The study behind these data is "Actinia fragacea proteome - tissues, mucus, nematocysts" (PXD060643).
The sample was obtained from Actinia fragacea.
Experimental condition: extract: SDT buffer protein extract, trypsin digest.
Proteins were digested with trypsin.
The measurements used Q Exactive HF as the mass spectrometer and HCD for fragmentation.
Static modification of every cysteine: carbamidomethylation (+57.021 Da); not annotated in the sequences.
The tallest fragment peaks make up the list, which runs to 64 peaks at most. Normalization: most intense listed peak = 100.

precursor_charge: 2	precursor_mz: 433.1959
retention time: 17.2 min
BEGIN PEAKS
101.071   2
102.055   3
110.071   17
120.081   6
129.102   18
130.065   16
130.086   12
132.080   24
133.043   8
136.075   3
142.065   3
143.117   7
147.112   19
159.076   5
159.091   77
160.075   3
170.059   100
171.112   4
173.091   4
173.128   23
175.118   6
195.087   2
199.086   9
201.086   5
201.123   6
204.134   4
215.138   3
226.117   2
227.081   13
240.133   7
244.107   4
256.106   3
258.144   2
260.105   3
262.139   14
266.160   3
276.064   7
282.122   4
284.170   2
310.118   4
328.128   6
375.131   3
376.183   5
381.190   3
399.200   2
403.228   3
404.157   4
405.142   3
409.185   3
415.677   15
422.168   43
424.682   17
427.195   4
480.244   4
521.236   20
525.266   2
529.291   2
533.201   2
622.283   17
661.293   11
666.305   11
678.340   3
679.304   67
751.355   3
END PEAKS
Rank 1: WGTVCDK (confidence 99%)
Modifications: only the fixed ones
Elemental formula: C37H56N10O12S
Monoisotopic mass: 864.3800 Da
Share of listed intensity explained: 55%
Backbone bonds with an ion: 6 of 6
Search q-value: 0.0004
Precursor neutral mass: 864.377 Da
Order taken from the database: none
Interpreted peaks: 159.091 (immonium W); 679.304 (y6+); 422.168 (y3+); 173.128 (internal TV-CO); 521.236 (y4+); 147.112 (y1+); 129.102 (y1-H2O+); 622.283 (y5+); 424.682 (precursor-NH3++); 262.139 (y2+); 130.086 (y1-NH3+); 661.293 (y6-H2O+); 133.043 (immonium C(cam)); 276.064 (internal CD); 240.133 (internal GTV-H2O); 201.123 (internal TV); 159.076 (internal GT); 404.157 (y3-H2O+); 244.107 (b2+); 375.131 (internal VCD); 260.105 (internal VC); 405.142 (y3-NH3+); 258.144 (internal GTV)